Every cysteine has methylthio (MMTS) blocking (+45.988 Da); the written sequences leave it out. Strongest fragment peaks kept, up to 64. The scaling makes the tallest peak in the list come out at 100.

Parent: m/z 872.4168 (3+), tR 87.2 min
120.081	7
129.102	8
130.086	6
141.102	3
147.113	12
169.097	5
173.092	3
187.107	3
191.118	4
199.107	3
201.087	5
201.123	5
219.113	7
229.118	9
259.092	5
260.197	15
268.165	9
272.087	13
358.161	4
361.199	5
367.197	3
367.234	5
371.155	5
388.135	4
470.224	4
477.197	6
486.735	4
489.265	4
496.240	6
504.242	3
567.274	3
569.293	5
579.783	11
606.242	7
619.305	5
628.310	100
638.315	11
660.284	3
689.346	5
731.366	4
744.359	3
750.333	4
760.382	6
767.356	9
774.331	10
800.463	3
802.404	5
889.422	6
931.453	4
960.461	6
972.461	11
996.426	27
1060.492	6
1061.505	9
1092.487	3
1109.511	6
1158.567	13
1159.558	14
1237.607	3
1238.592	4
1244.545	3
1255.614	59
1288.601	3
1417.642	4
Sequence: FAEEEPAVVSDSVPPTAEAAENDIK, probability 0.99
Modifications: none; Monoisotopic mass: 2614.2286 Da; Mass error: -0.0 ppm; Explained intensity: 74%; Source protein: Uncharacterized protein (MARPO_0081s0068, A0A2R6WKH0); Protein's organism: Marchantia polymorpha; Measured neutral mass: 2614.229 Da
Identified fragments: 120.081 is imm. F; 129.102 is y1-H2O; 130.086 is y1-NH3; 141.102 is int PA-CO; 147.113 is y1; 169.097 is int PA; 173.092 is int TA; 187.107 is int VS; 191.118 is a2; 199.107 is int PT; 201.087 is int AE; 201.123 is int DI-CO; 219.113 is b2; 229.118 is int DI; 259.092 is int EE; 260.197 is y2; 268.165 is int PAV; 367.197 is int PPTA; 367.234 is int PAVV; 388.135 is int EEE; 470.224 is int PTAEA; 477.197 is b4; 489.265 is y4; 496.240 is int PPTAE; 567.274 is int PPTAEA; 569.293 is int PAVVSD; 579.783 is y11++; 606.242 is b5; 619.305 is y12-H2O++; 628.310 is y12++; 689.346 is y6; 760.382 is y7; 774.331 is b7; 889.422 is y8; 960.461 is y9; 972.461 is b9; 1061.505 is y10; 1158.567 is y11; 1237.607 is y12-H2O; 1238.592 is y12-NH3; 1255.614 is y12

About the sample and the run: Taxonomy: Marchantia polymorpha. Digestion was done with trypsin. For these measurements the instrument was Orbitrap Exploris 480 and fragmentation was done by HCD.